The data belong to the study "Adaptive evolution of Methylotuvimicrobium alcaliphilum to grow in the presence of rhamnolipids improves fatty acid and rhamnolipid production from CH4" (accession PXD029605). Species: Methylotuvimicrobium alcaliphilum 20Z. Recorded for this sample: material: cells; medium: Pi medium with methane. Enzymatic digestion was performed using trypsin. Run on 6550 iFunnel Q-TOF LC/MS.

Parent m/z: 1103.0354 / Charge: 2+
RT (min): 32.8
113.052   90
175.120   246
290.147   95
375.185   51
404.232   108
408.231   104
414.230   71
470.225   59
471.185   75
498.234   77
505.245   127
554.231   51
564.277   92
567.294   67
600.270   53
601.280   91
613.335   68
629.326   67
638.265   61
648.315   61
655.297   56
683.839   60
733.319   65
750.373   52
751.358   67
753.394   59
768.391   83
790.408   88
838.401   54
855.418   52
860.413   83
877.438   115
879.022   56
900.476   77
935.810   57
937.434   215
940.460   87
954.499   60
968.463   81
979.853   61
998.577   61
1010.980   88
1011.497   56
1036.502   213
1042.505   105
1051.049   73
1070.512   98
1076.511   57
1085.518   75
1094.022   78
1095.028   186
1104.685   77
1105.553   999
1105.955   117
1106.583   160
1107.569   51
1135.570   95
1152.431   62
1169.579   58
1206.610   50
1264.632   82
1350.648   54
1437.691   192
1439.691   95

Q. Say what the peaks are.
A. 175.12: y1 | 937.43: y7 | 1036.50: y8 | 1437.69: y13 | 1070.51: b12 | 290.15: y2 | 1135.57: y9 | 1010.98: y19++ | 768.39: b8 | 1094.02: p-H2O++ | 751.36: b8-NH3 | 1169.58: b13 | 655.30: b7 | 1350.65: y12 | 838.40: b9-NH3 | 855.42: b9 | 750.37: b8-H2O | 1206.61: y10

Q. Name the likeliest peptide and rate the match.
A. ALSGPDNLSSGAVVNQEYLDR, 0.99